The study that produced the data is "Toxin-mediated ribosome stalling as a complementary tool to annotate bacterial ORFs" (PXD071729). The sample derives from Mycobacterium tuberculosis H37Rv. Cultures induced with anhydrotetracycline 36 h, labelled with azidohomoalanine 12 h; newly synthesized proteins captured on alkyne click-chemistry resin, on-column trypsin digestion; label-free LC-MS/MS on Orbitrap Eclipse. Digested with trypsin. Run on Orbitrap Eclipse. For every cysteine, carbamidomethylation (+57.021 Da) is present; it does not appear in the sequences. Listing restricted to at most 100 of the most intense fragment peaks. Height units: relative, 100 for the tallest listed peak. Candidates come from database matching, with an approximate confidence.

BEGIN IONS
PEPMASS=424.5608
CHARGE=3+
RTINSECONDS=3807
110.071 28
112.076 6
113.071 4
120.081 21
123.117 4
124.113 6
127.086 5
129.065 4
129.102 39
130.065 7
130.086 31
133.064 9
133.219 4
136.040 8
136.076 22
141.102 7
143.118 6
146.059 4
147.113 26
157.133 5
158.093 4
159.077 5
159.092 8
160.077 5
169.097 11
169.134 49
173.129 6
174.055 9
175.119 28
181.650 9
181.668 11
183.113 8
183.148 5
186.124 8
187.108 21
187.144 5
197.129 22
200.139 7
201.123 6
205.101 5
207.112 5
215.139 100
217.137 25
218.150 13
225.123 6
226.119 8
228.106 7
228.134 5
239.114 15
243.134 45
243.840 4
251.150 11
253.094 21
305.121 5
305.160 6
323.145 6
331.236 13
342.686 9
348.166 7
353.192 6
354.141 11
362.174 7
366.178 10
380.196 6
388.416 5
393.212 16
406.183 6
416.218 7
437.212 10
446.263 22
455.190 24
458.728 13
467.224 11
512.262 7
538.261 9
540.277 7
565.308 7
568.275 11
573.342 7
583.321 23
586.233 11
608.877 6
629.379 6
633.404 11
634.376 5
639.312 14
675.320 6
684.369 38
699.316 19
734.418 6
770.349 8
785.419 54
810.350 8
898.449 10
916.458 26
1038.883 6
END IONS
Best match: IELMTTHDLAK
Match confidence: confident
PTMs: none | Chemical formula: C55H94N14O18S | Calculated mass: 1270.6591 Da | Bonds covered: 9 of 10 | Protein: Possible exported protein (Rv0633c, P96923) | Position in protein: 195-205 | Taxon: Mycobacterium tuberculosis | Order not fixed by the main ion series: I1-E2
Annotation: Imm-H at 110.071 | y1-H2O at 129.102 | y1-NH3 at 130.086 | y1 at 147.113 | y2-H2O at 200.139 | y2-NH3 at 201.123 | a2 at 215.139 | y2 at 218.150 | b2-H2O at 225.123 | b2 at 243.134 | y3 at 331.236 | y6++ at 342.686 | int. THD at 354.141 | int. HDL at 366.178 | y7++ at 393.212 | int. HDLA at 437.212 | y4 at 446.263 | int. TTHD at 455.190 | y8++ at 458.728 | int. THDL at 467.224 | y5-H2O at 565.308 | y5 at 583.321 | y6 at 684.369 | y7 at 785.419 | y8-H2O at 898.449 | y8 at 916.458